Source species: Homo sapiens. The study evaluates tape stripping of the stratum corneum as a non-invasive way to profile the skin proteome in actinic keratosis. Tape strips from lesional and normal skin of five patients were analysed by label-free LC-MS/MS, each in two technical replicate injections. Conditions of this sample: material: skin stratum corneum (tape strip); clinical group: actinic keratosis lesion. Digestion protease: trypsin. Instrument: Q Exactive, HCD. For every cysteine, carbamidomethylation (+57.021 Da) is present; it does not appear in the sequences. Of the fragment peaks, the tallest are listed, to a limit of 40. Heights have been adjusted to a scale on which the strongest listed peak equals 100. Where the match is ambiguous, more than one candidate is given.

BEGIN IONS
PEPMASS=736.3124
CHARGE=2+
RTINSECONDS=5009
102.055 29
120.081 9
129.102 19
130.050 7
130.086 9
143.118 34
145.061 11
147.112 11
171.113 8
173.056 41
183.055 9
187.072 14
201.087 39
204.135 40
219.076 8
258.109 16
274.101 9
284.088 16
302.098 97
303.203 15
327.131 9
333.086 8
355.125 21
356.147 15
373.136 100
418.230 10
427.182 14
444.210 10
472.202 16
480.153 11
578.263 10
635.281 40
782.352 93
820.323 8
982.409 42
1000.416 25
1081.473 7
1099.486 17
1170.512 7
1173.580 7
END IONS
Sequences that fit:
- DGEAVW(+31.99)FGCDVGK, high, 90%
Modified residues: dioxidation on W6
Elemental formula: C63H90N16O23S
Theoretical neutral mass: 1470.6085 Da
Intensity explained: 92%
Protein match: Bleomycin hydrolase (BLMH, Q13867)
Observed mass: 1470.610 Da
Order taken from the database: D1-G2
Peak identities: y1 at 147.112, y2 at 204.135, y3 at 303.203, y4 at 418.230, y5 at 578.263, y6 at 635.281, y7 at 782.352, y8 at 1000.416, y9 at 1099.486, y10 at 1170.512, b2 at 173.056, b3 at 302.098, b4 at 373.136, b5 at 472.202, y1-18 at 129.102, y1-17 at 130.086, y8-18 at 982.409, y9-18 at 1081.473, b3-18 at 284.088, b4-18 at 355.125, a2 at 145.061, a3 at 274.101, a5 at 444.210, internal AV-28 at 143.118, internal AV at 171.113, internal GE at 187.072, internal EA at 201.087, internal GEA at 258.109, internal GCD at 333.086, internal FGCD at 480.153, immonium E at 102.055, immonium F at 120.081